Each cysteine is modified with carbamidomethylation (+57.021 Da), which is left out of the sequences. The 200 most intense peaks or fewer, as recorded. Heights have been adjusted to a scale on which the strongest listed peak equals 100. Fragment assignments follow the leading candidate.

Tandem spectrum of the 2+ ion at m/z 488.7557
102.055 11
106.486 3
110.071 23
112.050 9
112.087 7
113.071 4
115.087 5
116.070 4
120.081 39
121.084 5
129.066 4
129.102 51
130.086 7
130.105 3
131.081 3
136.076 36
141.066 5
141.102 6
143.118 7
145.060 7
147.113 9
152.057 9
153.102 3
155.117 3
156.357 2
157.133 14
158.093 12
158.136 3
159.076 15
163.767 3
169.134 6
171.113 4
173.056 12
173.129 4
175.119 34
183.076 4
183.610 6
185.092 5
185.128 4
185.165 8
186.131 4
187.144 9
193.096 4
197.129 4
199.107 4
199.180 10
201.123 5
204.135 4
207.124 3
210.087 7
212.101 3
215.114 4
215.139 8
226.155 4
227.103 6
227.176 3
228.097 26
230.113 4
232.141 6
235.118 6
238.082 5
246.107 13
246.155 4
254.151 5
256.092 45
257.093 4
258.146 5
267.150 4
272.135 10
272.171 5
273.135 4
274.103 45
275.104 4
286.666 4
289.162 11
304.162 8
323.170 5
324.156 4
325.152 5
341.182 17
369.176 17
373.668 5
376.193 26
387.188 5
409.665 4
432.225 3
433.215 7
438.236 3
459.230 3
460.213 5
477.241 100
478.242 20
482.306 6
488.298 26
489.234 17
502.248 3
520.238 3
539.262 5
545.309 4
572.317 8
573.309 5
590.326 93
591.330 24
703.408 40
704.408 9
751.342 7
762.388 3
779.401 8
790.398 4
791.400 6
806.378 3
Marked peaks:
  175.119 y1
  232.141 y2
  289.162 y3
  376.193 y4
  477.241 y5
  590.326 y6
  703.408 y7
  173.056 b2
  274.103 b3
  387.188 b4
  158.093 y1-NH3
  215.114 y2-NH3
  272.135 y3-NH3
  459.230 y5-H2O
  460.213 y5-NH3
  572.317 y6-H2O
  256.092 b3-H2O
  369.176 b4-H2O
  145.060 a2
  246.107 a3
  131.081 int(GT-CO)
  141.066 int(GT-H2O)
  159.076 int(GT)
  187.144 int(TL-CO)
  197.129 int(TL-H2O)
  199.180 int(LL-CO)
  215.139 int(TL)
  227.176 int(LL)
  112.087 immonium R-NH3
  257.093 b3-H2O isotope
  275.104 b3 isotope
  478.242 y5 isotope
  591.330 y6 isotope
  704.408 y7 isotope
Ranked matches:
* DGTLLTSGGR [99%]
Modifications: none; Formula: C39H69N13O16; Theoretical neutral mass: 975.4985 Da; Precursor error: -1.7 ppm; Protein: Phosphoribosylamine--glycine ligase (purD, Q1LQA6)

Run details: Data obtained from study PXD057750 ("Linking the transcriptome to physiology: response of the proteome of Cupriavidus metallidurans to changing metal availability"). The sample under study is from Cupriavidus metallidurans CH34. Experimental condition: medium: Tris-buffered mineral salt medium with sodium gluconate. enzyme=trypsin. Data were collected with HCD fragmentation on Orbitrap Exploris 480.